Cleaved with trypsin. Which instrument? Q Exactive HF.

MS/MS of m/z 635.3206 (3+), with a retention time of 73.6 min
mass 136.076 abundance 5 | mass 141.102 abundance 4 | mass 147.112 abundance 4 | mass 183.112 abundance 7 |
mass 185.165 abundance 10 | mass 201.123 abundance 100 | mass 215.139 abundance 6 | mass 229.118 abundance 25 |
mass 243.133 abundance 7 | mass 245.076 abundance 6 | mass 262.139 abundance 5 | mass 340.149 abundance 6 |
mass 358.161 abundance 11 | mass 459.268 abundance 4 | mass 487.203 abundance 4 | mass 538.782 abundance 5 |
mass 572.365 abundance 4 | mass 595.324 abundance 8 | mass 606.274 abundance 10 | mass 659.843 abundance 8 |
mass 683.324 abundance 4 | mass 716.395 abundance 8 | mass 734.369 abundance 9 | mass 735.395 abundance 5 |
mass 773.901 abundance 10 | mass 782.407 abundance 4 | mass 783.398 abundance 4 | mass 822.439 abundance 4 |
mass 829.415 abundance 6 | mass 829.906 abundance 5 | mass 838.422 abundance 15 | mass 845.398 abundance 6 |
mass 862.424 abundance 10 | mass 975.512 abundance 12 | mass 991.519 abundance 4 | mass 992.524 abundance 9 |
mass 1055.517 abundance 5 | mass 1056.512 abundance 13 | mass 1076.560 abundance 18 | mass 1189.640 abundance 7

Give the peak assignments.
147.112 is y1 +K | 262.139 is y2 +D | 606.274 is y5 +SEQ | 734.369 is y6 +K | 862.424 is y7 +Q | 975.512 is y8 +I | 1076.560 is y9 +T | 538.782 is y9(2+) | 1189.640 is y10 +L | 595.324 is y10(2+) | 659.843 is y11(2+) +E | 716.395 is y12(2+) +L | 773.901 is y13(2+) +D | 838.422 is y14(2+) +E | 229.118 is b2 +DL | 358.161 is b3 +E | 845.398 is y7-NH3 | 829.415 is y14-H2O(2+) | 829.906 is y14-NH3(2+) | 340.149 is b3-H2O | 201.123 is a2 | 215.139 is internal-LT | 243.133 is internal-LE | 245.076 is internal-ED | 487.203 is internal-EDLE

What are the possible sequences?
DLEDLELTIQKSEQDK
Match probability: 0.99

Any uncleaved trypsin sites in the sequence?
n = 1; after K11.

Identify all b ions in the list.
b2 and b3.

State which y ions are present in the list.
y1, y2, y5, y6, y7, y8, y9, y10, y11, y12, y13 and y14.